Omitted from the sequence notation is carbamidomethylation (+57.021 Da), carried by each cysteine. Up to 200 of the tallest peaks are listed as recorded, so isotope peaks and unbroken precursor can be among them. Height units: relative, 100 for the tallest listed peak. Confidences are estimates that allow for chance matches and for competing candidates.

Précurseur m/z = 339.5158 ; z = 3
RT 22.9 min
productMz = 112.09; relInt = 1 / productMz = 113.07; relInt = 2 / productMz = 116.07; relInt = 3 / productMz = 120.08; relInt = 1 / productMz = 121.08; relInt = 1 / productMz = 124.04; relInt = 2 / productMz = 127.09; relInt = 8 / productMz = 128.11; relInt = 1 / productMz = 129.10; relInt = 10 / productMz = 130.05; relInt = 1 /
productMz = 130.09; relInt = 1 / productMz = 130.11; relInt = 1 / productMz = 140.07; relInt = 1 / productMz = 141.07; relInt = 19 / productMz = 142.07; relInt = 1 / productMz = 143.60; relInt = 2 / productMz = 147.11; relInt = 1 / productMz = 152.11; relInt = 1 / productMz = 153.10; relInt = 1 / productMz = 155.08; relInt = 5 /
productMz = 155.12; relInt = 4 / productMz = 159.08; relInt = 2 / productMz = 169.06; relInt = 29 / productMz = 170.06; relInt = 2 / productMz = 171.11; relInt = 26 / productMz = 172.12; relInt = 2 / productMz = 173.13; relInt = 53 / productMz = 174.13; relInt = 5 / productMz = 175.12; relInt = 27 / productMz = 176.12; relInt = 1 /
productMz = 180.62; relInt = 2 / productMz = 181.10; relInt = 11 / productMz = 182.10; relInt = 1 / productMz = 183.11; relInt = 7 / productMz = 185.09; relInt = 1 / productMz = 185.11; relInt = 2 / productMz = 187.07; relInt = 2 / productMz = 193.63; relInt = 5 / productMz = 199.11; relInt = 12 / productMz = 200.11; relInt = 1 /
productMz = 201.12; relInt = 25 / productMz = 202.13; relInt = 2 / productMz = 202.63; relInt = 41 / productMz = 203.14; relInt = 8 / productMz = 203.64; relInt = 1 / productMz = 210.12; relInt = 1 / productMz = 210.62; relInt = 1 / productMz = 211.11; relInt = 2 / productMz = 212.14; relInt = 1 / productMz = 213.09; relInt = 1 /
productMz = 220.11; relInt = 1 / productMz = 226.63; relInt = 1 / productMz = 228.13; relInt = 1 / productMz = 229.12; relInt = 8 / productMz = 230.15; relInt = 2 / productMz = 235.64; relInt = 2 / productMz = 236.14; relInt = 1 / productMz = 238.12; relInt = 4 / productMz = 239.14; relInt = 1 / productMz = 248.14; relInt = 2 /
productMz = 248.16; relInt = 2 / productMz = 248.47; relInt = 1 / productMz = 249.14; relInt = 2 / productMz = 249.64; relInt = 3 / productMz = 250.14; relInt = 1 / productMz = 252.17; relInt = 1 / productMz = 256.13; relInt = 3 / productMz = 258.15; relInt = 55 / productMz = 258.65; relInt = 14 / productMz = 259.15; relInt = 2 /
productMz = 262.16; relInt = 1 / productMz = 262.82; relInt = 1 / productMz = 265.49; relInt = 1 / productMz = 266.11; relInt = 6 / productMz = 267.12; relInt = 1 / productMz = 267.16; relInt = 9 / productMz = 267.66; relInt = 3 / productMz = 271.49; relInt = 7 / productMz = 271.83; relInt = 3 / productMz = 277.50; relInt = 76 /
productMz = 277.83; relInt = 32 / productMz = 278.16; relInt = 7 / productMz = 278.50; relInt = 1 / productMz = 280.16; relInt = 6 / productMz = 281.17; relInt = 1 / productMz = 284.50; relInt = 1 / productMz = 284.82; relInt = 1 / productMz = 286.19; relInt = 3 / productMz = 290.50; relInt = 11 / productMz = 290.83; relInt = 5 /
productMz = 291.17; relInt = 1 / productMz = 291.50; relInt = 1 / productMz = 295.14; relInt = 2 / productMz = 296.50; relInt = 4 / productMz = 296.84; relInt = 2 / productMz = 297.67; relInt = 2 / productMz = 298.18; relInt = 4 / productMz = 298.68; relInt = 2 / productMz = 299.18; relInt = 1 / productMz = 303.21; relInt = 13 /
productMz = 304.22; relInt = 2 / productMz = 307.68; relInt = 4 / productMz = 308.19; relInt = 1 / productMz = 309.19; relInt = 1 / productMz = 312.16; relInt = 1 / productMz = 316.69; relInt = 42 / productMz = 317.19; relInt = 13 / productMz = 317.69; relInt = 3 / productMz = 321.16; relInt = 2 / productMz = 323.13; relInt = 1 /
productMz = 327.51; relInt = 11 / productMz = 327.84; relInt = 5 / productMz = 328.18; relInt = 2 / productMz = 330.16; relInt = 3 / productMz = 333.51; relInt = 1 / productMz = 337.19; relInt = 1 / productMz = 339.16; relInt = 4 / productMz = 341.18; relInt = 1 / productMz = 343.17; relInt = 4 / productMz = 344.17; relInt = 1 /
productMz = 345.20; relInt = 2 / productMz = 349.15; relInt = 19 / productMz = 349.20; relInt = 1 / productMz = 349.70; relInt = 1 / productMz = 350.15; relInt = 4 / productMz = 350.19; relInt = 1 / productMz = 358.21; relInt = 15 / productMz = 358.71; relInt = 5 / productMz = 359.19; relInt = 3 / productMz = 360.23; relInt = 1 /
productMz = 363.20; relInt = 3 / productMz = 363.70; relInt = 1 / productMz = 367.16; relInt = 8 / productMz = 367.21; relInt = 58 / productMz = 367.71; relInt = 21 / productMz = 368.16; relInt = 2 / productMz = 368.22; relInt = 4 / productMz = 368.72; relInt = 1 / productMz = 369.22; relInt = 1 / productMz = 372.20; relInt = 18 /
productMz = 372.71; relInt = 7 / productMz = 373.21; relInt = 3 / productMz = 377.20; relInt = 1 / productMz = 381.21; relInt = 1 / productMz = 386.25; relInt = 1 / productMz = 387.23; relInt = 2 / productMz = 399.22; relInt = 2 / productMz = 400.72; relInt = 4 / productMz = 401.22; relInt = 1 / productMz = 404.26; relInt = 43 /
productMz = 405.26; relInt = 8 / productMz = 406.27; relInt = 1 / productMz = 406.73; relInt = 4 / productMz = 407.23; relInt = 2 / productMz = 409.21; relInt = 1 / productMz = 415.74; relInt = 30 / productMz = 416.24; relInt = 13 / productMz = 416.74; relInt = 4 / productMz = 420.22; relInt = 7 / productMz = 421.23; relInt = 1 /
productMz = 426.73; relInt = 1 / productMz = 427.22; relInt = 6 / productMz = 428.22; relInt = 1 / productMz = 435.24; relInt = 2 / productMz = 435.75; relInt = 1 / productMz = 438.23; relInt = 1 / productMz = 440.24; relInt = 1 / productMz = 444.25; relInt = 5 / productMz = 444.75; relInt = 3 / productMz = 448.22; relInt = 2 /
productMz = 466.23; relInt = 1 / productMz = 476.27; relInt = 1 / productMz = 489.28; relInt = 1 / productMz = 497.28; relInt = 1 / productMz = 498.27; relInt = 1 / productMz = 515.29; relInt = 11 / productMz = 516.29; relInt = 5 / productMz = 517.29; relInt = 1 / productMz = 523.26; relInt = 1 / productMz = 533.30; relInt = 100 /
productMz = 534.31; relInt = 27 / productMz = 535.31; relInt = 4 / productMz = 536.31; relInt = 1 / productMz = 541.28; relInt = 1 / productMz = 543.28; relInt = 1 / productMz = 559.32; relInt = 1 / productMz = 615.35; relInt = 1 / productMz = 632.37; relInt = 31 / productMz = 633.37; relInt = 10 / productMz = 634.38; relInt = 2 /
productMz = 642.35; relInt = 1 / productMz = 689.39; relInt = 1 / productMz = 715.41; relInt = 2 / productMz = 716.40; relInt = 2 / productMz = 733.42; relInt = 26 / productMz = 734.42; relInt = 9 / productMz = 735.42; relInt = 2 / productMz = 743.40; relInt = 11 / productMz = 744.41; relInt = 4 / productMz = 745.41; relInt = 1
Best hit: EGPTVETKR (confidence 99%)
PTMs: none
Precursor error: -4.2 ppm
Bonds covered: 8 of 8
Organism: Homo sapiens
Order not shown by the fragments: none
Identified fragments:
m/z 112.09: immonium R-17
m/z 127.09: int GP-28
m/z 143.60: y2-17^2
m/z 152.11: y2^2
m/z 155.08: int GP
m/z 159.08: a2
m/z 169.06: b2-18
m/z 170.06: b2-18 iso1
m/z 171.11: int PT-28
m/z 172.12: int PT-28 iso1
m/z 173.13: int TV-28
m/z 174.13: int TV-28 iso1
m/z 175.12: y1
m/z 176.12: y1 iso1
m/z 181.10: int PT-18
m/z 182.10: int PT-18 iso1
m/z 183.11: int TV-18
m/z 187.07: b2
m/z 193.63: y3-18^2
m/z 199.11: int PT
m/z 200.11: int PT iso1
m/z 201.12: int TV
m/z 202.13: int TV iso1
m/z 202.63: y3^2
m/z 203.14: y3^2 iso1
m/z 203.64: y3^2 iso2
m/z 211.11: int VE-18
m/z 212.14: int TK-18
m/z 229.12: int VE
m/z 230.15: int TK
m/z 256.13: a3
m/z 258.15: y4-18^2
m/z 258.65: y4-18^2 iso1
m/z 259.15: y4-18^2 iso2
m/z 266.11: b3-18
m/z 267.12: b3-18 iso1
m/z 267.16: y4^2
m/z 267.66: y4^2 iso1
m/z 277.50: y7^3
m/z 277.83: y7^3 iso1
m/z 278.16: y7^3 iso2
m/z 278.50: y7^3 iso3
m/z 280.16: int PTV-18
m/z 281.17: int PTV-18 iso1
m/z 286.19: y2-17
m/z 296.50: y8^3
m/z 296.84: y8^3 iso1
m/z 298.18: int PTV
m/z 299.18: int PTV iso1
m/z 303.21: y2
m/z 304.22: y2 iso1
m/z 307.68: y5-18^2
m/z 308.19: y5-18^2 iso1
m/z 312.16: int TVE-18
m/z 316.69: y5^2
m/z 317.19: y5^2 iso1
m/z 317.69: y5^2 iso2
m/z 330.16: int TVE
m/z 333.51: precursor-18^3
m/z 358.21: y6-18^2
m/z 358.71: y6-18^2 iso1
m/z 359.19: int ETK
m/z 367.16: b4-18
m/z 367.21: y6^2
m/z 367.71: y6^2 iso1
m/z 368.16: b4-18 iso1
m/z 368.22: y6^2 iso2
m/z 368.72: y6^2 iso3
m/z 386.25: y3-18
m/z 387.23: y3-17
m/z 404.26: y3
m/z 405.26: y3 iso1
m/z 406.27: y3 iso2
m/z 406.73: y7-18^2
m/z 407.23: y7-18^2 iso1
m/z 415.74: y7^2
m/z 416.24: y7^2 iso1
m/z 416.74: y7^2 iso2
m/z 427.22: int PTVE
m/z 428.22: int PTVE iso1
m/z 435.24: y8-18^2
m/z 435.75: y8-18^2 iso1
m/z 444.25: y8^2
m/z 444.75: y8^2 iso1
m/z 466.23: b5-18
m/z 515.29: y4-18
m/z 533.30: y4
m/z 534.31: y4 iso1
m/z 535.31: y4 iso2
m/z 536.31: y4 iso3
m/z 615.35: y5-17
m/z 632.37: y5
m/z 633.37: y5 iso1
m/z 634.38: y5 iso2
m/z 715.41: y6-18
m/z 733.42: y6
m/z 734.42: y6 iso1
m/z 735.42: y6 iso2

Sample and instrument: The sample comes from Homo sapiens. Enzyme used for proteolysis: trypsin. Fragmentation method: HCD.